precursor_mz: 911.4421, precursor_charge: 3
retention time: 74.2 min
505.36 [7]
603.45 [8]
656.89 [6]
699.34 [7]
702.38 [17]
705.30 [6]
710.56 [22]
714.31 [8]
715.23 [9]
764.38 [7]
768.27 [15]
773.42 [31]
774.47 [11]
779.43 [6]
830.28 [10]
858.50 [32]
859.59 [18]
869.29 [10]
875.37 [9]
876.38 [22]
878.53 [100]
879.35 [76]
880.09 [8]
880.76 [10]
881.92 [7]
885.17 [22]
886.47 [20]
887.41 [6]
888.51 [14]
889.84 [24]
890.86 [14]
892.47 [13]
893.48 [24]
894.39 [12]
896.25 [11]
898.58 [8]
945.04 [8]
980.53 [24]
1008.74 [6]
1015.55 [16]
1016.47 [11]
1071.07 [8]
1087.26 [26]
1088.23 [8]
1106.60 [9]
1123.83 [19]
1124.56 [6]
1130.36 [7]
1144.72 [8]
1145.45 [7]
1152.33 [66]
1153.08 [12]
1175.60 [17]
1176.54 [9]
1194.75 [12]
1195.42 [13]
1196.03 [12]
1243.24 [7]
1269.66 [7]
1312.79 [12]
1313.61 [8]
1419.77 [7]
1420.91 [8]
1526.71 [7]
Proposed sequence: SGVVTDGVKHSMNPFC(+57.02)EIAVEEAVR picked at isotope +1
Probability correct: 30%
Close rivals: SGVVTDGVKHSMN(+0.98)PFC(+57.02)EIAVEEAVR 15%
Either deamidation, or the instrument picked a heavier isotope.
Neutral mass: 2731.304 Da (M+1 peak)
What each peak is for the leading candidate: {"y5": 603.45, "b13^2": 656.89, "y6": 702.38, "b14^2": 705.30, "y12^2 or b20^3": 710.56, "b8": 715.23, "y7": 773.42, "y7 iso1": 774.47, "y22^3": 830.28, "b16^2": 858.50, "y15^2": 876.38, "y8": 886.47, "y8 iso1": 887.41, "y16^2": 945.04, "b10": 980.53, "y9": 1015.55, "y9 iso1": 1016.47, "y19^2": 1087.26, "y20^2": 1144.72, "y10": 1175.60, "y10 iso1": 1176.54, "y21^2": 1195.42, "y12": 1419.77, "y12 iso1": 1420.91}

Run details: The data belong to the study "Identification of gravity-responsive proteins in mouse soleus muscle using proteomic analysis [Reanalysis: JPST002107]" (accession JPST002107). Organism(s): Mus musculus. The digestion used trypsin. MS2 spectra: CID, acquired on LTQ Orbitrap Elite. Fragment m/z values are accurate only to about 0.5.